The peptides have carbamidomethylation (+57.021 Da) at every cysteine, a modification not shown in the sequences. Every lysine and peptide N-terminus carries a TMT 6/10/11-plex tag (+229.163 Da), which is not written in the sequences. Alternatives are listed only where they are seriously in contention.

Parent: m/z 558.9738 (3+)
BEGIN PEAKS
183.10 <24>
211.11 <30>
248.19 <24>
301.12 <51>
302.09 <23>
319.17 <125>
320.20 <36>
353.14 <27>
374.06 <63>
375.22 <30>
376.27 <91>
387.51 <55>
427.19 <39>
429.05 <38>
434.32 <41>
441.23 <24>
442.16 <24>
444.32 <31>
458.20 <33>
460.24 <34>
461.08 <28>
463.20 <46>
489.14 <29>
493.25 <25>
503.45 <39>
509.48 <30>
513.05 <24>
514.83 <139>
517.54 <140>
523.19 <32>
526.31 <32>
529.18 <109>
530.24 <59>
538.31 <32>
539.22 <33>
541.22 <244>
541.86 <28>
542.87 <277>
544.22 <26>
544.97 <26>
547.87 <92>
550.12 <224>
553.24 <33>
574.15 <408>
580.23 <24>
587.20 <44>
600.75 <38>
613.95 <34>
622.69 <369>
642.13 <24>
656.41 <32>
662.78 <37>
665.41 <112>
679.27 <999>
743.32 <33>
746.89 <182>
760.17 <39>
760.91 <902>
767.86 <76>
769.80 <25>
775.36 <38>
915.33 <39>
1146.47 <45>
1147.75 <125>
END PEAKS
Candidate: EREEFLIPIYH
How sure: confident, 99%
Elemental formula: C76[13C]4H120N17[15N]O21 | Theoretical neutral mass: 1673.8980 Da | Error: +0.9 ppm | Intensity explained: 50% | Bond coverage: 5 of 10 | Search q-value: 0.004 | Source protein: Acetyl-CoA carboxylase 1 (ACACA, Q13085) | Location: 2170-2180 | Precursor neutral mass: 1673.900 Da
What each peak is:
319.17,y2
517.54,b6(2+)
529.18,y4
574.15,b7(2+)
622.69,b8(2+)
642.13,y5
679.27,b9(2+)
760.91,b10(2+)
1146.47,b7

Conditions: In terms of species, the sample is from Homo sapiens. Proteins were proteolysed with trypsin. Fragmentation technique: CID. Fragment m/z values are accurate only to about 0.5.